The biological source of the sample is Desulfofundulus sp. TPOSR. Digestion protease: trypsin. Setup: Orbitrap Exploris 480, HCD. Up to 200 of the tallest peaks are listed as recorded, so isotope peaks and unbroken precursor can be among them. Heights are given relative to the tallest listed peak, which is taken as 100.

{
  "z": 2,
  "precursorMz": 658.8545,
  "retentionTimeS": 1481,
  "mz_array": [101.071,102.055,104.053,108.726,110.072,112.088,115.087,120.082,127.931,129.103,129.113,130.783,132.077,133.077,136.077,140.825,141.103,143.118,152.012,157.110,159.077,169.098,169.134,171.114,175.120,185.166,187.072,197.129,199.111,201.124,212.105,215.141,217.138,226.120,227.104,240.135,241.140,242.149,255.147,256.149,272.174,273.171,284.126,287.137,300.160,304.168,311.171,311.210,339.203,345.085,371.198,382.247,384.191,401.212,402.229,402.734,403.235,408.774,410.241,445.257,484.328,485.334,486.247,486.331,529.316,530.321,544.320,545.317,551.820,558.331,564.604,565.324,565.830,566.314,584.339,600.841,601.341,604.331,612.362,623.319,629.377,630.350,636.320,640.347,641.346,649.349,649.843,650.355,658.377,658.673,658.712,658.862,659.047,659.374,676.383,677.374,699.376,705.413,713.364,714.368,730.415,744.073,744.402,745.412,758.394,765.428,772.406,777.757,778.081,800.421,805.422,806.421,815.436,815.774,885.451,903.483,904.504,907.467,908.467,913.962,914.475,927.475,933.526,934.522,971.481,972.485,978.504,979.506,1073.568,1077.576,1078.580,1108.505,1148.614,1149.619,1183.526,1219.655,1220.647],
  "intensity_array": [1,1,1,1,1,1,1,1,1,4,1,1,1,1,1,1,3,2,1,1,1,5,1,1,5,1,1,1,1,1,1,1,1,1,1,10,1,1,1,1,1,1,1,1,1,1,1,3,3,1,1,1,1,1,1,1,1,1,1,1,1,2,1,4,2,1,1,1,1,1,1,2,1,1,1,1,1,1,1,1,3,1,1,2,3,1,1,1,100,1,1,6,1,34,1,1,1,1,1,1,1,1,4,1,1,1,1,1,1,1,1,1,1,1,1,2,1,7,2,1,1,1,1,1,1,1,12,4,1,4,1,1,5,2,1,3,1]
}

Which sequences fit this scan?
PAAVAYDALQAAR (99%)

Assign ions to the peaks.
immonium Q 101.071; immonium R-NH3 112.088; immonium R 129.113; immonium Y 136.077; a2 141.103; internal AV-CO 143.118; y1-H2O 157.110; internal DA-CO 159.077; b2 169.098; internal AV 171.114; y1 175.120; internal DA 187.072; b3 240.135; b3 13C 241.140; internal LQ 242.149; a4 311.210; b4 339.203; a5 382.247; b5 410.241; y4 445.257; y5 558.331; y6 629.377; precursor-H2O^2 649.843; y7 744.402; y7 13C 745.412; y8 907.467; y8 13C 908.467; y9 978.504; y9 13C 979.506; y10 1077.576; y10 13C 1078.580; y11 1148.614; y11 13C 1149.619; y12 1219.655

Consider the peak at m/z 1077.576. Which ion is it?
It is y10 at m/z 1077.576: the last 10 residues (VAYDALQAAR), charge 1+.

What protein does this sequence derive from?
Signal recognition particle receptor FtsY (ftsY, A0A6N7INY9, Desulfofundulus thermobenzoicus), residues 168 to 180 (shared; other genes: 1).

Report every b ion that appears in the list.
b2, b3, b4 and b5.

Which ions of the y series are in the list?
y1, y4, y5, y6, y7, y8, y9, y10, y11 and y12.